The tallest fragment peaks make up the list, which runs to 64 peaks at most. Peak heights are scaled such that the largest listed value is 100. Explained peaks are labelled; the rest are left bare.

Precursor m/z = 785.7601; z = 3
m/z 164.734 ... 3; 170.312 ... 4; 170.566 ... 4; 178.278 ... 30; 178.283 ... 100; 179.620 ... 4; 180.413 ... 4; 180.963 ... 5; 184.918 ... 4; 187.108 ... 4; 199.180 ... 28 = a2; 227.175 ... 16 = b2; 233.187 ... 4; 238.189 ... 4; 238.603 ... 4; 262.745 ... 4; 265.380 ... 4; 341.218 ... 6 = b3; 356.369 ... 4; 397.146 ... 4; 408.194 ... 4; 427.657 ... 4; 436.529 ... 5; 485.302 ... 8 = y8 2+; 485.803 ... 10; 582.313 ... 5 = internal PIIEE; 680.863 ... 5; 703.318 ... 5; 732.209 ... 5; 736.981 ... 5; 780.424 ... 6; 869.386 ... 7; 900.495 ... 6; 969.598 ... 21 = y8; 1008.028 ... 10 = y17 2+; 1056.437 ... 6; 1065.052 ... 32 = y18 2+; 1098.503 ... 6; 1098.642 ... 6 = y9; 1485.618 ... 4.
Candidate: LINSETTQEQLEPIIEEIKK - uncertain, 60%; something unlisted - uncertain, 40%
Observed mass: 2354.258 Da

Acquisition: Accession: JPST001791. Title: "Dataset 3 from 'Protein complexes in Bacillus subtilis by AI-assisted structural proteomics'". The sample comes from Bacillus subtilis subsp. subtilis str. 168. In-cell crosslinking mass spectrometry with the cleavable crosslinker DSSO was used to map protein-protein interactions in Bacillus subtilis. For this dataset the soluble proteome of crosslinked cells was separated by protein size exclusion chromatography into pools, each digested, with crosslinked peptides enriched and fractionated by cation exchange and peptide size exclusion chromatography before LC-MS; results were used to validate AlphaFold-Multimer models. Conditions of this sample: strain: 168; material: cells, soluble proteome; treatment: in-cell crosslinking with DSSO; extract: crosslinked peptides enriched by cation exchange and size exclusion chromatography. Protein digestion was performed with trypsin. The instrument in this experiment was Orbitrap Fusion Lumos.